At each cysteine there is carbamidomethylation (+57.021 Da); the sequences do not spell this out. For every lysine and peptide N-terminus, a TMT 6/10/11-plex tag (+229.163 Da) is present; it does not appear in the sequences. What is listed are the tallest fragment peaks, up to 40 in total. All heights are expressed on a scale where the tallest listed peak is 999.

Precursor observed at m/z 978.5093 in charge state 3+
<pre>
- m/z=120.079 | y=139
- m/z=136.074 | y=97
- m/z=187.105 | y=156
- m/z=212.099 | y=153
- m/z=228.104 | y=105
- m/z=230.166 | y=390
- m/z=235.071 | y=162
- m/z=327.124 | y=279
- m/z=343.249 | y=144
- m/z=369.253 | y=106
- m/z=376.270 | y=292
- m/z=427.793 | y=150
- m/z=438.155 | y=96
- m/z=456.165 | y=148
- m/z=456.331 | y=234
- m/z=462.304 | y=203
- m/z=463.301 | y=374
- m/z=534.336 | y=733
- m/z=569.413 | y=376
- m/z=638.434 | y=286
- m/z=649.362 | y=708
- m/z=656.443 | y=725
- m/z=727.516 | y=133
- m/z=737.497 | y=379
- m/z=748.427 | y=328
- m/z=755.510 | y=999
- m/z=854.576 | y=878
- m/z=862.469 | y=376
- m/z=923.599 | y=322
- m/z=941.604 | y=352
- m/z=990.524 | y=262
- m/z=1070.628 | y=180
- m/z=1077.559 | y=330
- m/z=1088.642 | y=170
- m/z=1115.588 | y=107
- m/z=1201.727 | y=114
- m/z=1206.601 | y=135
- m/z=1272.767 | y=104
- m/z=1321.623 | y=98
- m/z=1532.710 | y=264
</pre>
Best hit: ILLSVVSM(ox)LAEPNDESGANVDASK - 99%
Elemental formula: C120[13C]8H215N29[15N]2O44S | Monoisotopic mass: 2932.5469 Da | Matched intensity: 91% | Backbone bonds with an ion: 21 of 23 | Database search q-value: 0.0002 | Protein match: Ubiquitin-conjugating enzyme E2 G2 (Ube2g2, P60605) | Species: Mus musculus | Observed mass: 2932.506 Da
Peak identities:
* 376.270 = y1
* 463.301 = y2
* 534.336 = y3
* 649.362 = y4
* 748.427 = y5
* 862.469 = y6
* 990.524 = y8
* 1077.559 = y9
* 1206.601 = y10
* 1321.623 = y11
* 1532.710 = y13
* 343.249 = b1
* 456.331 = b2
* 569.413 = b3
* 656.443 = b4
* 755.510 = b5
* 854.576 = b6
* 941.604 = b7
* 1088.642 = b8
* 1201.727 = b9
* 1272.767 = b10
* 638.434 = b4-H2O
* 737.497 = b5-H2O
* 923.599 = b7-H2O
* 1070.628 = b8-H2O
* 727.516 = a5
* 187.105 = internal-SV
* 212.099 = internal-PN
* 235.071 = internal-SM(ox)
* 327.124 = internal-PND
* 456.165 = internal-EPND
* 230.166 = whole tag

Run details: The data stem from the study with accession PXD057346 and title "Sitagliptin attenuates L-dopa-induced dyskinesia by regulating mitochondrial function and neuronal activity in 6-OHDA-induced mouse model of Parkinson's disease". The analysed material came from Mus musculus. Striatal proteins digested on S-Trap with trypsin/LysC, TMT 11-plex labelled, pooled, high-pH reversed-phase fractionated into 24 fractions; nanoLC on C18 with Orbitrap Exploris 240 plus FAIMS Pro (CV -45/-60), HCD MS/MS. The sample: run type: fraction series; material: striatum; mixed conditions: vehicle + L-dopa and sitagliptin + L-dopa; fraction: fraction 05. Digest: trypsin. Setup: Orbitrap Exploris 240, HCD.